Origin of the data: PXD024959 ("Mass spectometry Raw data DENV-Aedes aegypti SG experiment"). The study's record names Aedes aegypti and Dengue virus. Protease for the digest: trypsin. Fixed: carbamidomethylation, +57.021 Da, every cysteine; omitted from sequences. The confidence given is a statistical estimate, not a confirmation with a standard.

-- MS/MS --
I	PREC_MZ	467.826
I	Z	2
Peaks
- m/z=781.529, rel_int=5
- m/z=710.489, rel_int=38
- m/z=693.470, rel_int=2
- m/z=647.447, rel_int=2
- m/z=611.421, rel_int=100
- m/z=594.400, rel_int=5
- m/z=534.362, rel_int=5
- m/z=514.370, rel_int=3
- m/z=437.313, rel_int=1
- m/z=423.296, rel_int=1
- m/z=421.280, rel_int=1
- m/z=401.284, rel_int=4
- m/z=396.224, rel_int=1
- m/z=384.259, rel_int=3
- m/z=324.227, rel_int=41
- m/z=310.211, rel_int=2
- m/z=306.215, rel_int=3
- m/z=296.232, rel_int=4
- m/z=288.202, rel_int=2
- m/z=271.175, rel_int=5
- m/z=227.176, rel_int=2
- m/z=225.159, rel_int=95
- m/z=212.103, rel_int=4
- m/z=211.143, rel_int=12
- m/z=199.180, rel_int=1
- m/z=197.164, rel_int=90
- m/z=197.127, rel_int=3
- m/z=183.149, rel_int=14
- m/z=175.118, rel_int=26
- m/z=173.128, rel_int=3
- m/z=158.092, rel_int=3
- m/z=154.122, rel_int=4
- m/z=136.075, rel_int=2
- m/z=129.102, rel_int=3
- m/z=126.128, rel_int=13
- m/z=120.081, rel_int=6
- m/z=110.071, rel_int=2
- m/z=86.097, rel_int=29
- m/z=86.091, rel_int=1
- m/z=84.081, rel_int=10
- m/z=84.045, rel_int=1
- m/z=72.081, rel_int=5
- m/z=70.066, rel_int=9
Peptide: PLIPIILR
Confidence in the match: tentative
Close rivals: PLLPLLLR, tentative
The I/L forms fit the peaks equally well.
Measured neutral mass: 933.637 Da
Peak annotations (first sequence): 70.066 (Imm-P) | 86.097 (Imm-L/I) | 158.092 (y1-NH3) | 175.118 (y1) | 183.149 (a2) | 199.180 (internal LI-CO) | 211.143 (b2) | 227.176 (internal LI) | 271.175 (y2-NH3) | 288.202 (y2) | 296.232 (a3) | 306.215 (y5++) | 324.227 (b3) | 384.259 (y3-NH3) | 401.284 (y3) | 421.280 (b4) | 437.313 (internal LIPI) | 514.370 (y4) | 534.362 (b5) | 594.400 (y5-NH3) | 611.421 (y5) | 647.447 (b6)